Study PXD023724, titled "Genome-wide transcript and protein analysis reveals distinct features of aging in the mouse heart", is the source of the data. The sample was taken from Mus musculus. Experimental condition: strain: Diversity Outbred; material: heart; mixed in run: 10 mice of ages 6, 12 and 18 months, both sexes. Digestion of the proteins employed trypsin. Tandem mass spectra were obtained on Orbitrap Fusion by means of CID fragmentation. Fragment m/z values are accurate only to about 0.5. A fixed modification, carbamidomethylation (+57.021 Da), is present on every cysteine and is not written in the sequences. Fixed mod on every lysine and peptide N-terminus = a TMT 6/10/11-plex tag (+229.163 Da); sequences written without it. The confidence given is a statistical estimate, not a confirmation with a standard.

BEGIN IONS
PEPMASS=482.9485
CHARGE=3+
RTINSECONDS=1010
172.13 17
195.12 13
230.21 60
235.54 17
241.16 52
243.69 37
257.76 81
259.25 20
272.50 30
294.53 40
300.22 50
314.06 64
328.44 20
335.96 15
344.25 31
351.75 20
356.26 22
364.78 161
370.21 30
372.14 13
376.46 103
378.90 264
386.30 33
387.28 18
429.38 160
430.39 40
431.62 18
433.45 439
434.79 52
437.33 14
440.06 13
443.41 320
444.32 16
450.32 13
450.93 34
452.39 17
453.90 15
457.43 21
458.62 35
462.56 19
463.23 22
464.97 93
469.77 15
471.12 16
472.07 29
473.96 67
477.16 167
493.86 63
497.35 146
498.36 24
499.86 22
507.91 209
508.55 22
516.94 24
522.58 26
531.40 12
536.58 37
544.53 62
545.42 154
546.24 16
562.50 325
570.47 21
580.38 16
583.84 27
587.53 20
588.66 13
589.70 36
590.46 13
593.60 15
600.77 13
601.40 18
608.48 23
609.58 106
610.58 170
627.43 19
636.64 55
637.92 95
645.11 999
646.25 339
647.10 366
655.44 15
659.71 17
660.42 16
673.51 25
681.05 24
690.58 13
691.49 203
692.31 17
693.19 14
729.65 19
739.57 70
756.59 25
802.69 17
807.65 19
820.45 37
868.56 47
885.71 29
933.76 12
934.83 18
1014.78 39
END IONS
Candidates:
1) RQLEEEGK | very high
PTMs: only the fixed ones
Calculated mass: 1445.8244 Da
Intensity explained: 43%
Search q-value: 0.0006
Protein match: Myosin-6 (Myh6, Q02566)
Position in protein: 1319-1326
Organism: Mus musculus
Precursor neutral mass: 1445.824 Da
Labelled peaks: y2 433.45, y3 562.50, b5²⁺ 443.41, b4²⁺ 378.90, b6²⁺ 507.91, y4 691.49, b3-NH3 610.58, precursor-H2O³⁺ 477.16, y3-NH3 545.42, b2-NH3 497.35, b3-H2O 609.58, y1 376.46, b2²⁺ 257.76, y3-H2O 544.53, b6 1014.78, y5 820.45, b7²⁺ 536.58, b1 386.30, b5 885.71, b4 756.59, b2-NH3 isotope 498.36, y4 isotope 692.31, y3-NH3 isotope 546.24